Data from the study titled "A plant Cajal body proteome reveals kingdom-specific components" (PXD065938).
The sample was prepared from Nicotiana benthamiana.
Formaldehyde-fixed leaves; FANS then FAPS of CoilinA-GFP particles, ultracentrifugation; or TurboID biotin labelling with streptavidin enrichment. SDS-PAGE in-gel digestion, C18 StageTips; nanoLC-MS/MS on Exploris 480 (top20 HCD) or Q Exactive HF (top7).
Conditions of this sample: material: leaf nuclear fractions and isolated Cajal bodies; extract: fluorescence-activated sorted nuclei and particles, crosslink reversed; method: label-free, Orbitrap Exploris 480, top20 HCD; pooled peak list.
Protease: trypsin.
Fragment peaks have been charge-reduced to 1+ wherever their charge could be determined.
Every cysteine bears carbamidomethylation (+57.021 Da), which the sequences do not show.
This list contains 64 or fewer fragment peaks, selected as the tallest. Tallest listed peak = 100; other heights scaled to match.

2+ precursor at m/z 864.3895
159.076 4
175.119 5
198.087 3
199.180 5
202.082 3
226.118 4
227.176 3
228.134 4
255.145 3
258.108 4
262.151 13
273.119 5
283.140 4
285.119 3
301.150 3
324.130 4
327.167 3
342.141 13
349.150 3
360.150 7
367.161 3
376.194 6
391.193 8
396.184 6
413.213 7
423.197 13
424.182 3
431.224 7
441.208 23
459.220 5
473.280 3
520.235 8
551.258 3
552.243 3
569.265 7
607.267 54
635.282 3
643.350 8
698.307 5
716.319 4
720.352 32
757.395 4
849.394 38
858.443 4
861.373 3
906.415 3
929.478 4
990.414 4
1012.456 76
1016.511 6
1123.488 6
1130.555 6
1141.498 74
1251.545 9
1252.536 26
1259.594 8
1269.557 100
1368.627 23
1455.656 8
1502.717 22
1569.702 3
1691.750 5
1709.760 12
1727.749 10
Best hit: GTGGSVQEYEISEESR
Conf.: 0.99
PTMs: none | Chemical formula: C70H110N20O31 | Monoisotopic mass: 1726.7646 Da | Matched intensity: 78% | Backbone bonds with an ion: 13 of 15 | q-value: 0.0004 | From protein: U4/U6 small nuclear ribonucleoprotein PRP4-like protein (LOC104233160, A0A1U7XEB7) | Residues: 106-121 | Residues the ladder does not order: G1-T2
Fragment ions:
| m/z | ion |
|---|---|
| 159.076 | b_2 |
| 175.119 | y_1 |
| 198.087 | b_3-H2O |
| 202.082 | internal-GGS |
| 228.134 | internal-VQ |
| 258.108 | internal-QE |
| 262.151 | y_2 |
| 273.119 | b_4 |
| 301.150 | internal-GGSV |
| 342.141 | b_5-H2O |
| 360.150 | b_5 |
| 391.193 | y_3 |
| 431.224 | a_6 |
| 441.208 | b_6-H2O |
| 459.220 | b_6 |
| 520.235 | y_4 |
| 569.265 | b_7-H2O |
| 607.267 | y_5 |
| 635.282 | y_10^2+ |
| 698.307 | b_8-H2O |
| 716.319 | b_8 |
| 720.352 | y_6 |
| 849.394 | y_7 |
| 861.373 | b_9-H2O |
| 990.414 | b_10-H2O |
| 1012.456 | y_8 |
| 1123.488 | y_9-H2O |
| 1141.498 | y_9 |
| 1251.545 | y_10-H2O |
| 1252.536 | y_10-NH3 |
| 1269.557 | y_10 |
| 1368.627 | y_11 |
| 1455.656 | y_12 |
| 1569.702 | y_14 |